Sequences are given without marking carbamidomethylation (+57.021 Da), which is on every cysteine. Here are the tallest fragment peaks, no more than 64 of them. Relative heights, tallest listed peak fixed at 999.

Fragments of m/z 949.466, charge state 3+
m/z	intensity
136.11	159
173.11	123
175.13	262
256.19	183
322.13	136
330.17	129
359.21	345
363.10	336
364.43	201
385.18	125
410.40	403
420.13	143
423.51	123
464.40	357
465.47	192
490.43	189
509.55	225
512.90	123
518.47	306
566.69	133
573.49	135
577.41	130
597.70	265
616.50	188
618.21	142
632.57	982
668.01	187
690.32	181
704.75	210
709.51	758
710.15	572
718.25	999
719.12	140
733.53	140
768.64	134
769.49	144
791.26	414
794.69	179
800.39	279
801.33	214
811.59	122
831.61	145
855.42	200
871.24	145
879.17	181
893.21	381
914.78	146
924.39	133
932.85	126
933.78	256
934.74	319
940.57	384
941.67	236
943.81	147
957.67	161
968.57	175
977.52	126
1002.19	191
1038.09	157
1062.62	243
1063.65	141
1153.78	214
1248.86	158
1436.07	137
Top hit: RVPSHIEESLDATYWESLDQMLAR
P(correct): 99%
Modified residues: none; Intensity explained: 45%; Bond coverage: 15 of 23; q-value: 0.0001; Protein: D-glycerate dehydrogenase (BK022_06510, A0A1S1P7U0); Precursor neutral mass: 2845.376 Da; Order not fixed by the main ion series: R1-V2, P3-H5, E8-S9, L10-D11, A12-T13, S17-L18, L22-A23
Assignments: b13^2 (718.25), b11^2 (632.57), b13-H2O^2 (709.51), b7^2 (410.40), b15^2 (893.21), y3 (359.21), b9^2 (518.47), b14^2 (800.39), y1 (175.13), y9 (1062.62), y4 (490.43), b12^2 or b17^3 (668.01), b2 (256.19), b6 (690.32), b16^2 (957.67), Y immonium (136.11), y10 (1248.86), precursor-H2O^3 (943.81), y5 (618.21), y9 iso1 (1063.65), y6 (733.53), b5 (577.41)

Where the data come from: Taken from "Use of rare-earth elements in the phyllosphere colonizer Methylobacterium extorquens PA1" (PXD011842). Organism(s): Methylorubrum extorquens PA1. Sample details: strain: PA1; material: bacterial cells. The sample was digested using trypsin. Precursors were fragmented using HCD; instrument: Orbitrap Fusion. Fragments were measured at unit resolution, so match them within 0.5 m/z.